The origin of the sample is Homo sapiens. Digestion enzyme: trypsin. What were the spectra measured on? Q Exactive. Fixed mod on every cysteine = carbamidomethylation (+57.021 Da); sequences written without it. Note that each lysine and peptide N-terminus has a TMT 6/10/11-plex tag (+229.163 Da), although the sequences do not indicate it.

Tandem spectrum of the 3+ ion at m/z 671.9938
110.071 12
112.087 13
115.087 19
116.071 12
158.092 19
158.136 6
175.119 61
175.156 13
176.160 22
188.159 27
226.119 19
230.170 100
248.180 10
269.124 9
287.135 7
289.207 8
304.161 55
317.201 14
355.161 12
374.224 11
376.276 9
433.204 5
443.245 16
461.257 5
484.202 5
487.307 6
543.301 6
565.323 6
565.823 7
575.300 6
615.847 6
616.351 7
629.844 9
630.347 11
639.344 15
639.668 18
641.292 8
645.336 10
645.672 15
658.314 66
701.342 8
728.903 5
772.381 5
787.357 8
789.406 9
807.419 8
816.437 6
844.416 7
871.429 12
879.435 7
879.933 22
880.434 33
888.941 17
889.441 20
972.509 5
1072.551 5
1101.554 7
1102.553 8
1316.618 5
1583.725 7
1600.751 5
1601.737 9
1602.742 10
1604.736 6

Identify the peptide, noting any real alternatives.
1. SGSGGGS[Phospho]AKEPQEER [0.98]

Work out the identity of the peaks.
175.119 y1, 304.161 y2, 433.204 y3, 658.314 y5, 787.357 y6, 317.201 b1, 374.224 b2, 461.257 b3, 575.300 b5, 158.092 y1-NH3, 287.135 y2-NH3, 641.292 y5-NH3, 443.245 b3-H2O, 701.342 b7-H3PO4, 772.381 b8-H3PO4, 565.323 b9-H3PO4(2+), 629.844 b10-H3PO4(2+), 289.207 a1, 355.161 int. EPQ, 484.202 int. EPQE, 112.087 immonium R-NH3, 230.170 whole tag, 565.823 b9-H3PO4(2+) iso1, 630.347 b10-H3PO4(2+) iso1

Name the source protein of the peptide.
Serine/threonine-protein kinase WNK1 (WNK1, Q9H4A3), residues 183 to 197.

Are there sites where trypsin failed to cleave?
Cleavage did not occur after K9; the total is 1.

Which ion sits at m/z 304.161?
The m/z 304.161 peak is y2, meaning the last 2 residues (ER), charge 1+.

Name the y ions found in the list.
y1, y2, y3, y5 and y6.